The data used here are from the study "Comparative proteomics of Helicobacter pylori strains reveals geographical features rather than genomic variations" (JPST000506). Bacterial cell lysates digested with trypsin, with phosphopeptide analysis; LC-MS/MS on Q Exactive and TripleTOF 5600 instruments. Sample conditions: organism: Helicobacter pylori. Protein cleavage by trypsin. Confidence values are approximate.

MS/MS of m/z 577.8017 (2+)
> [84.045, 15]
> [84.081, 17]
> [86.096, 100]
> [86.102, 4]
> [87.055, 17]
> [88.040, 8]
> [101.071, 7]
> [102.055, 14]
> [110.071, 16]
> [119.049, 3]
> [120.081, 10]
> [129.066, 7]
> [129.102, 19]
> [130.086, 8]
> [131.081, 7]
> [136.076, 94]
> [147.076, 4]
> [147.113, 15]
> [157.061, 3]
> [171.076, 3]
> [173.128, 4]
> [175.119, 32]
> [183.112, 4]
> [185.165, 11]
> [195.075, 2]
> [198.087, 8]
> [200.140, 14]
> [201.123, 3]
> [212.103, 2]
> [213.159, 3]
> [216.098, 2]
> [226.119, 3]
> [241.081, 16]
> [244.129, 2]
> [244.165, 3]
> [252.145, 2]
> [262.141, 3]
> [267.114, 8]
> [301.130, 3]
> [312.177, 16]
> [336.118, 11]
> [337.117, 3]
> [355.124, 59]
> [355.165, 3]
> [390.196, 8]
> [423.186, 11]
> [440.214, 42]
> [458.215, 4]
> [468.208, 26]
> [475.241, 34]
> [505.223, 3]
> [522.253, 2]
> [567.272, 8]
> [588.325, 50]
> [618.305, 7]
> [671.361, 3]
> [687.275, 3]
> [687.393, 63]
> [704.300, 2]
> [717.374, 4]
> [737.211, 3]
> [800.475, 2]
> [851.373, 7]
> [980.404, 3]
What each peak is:
m/z 84.045: a1
m/z 86.096: Imm-L/I
m/z 87.055: Imm-N
m/z 101.071: Imm-Q
m/z 102.055: Imm-E
m/z 110.071: Imm-H
m/z 136.076: Imm-Y
m/z 175.119: y1
m/z 185.165: int. IV-28
m/z 213.159: int. IV
m/z 241.081: b2
m/z 301.130: int. YH
m/z 312.177: y2
m/z 337.117: b3-18
m/z 355.124: b3
m/z 440.214: a4
m/z 458.215: y3-17
m/z 468.208: b4
m/z 475.241: y3
m/z 567.272: b5
m/z 588.325: y4
m/z 687.393: y5
m/z 800.475: y6
Ranking:
1) [-17.0265]-QENIVIYHR [99%]
Mods: cyclisation to pyroglutamate on the N-terminus
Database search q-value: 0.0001
Order not fixed by the main ion series: Q1-E2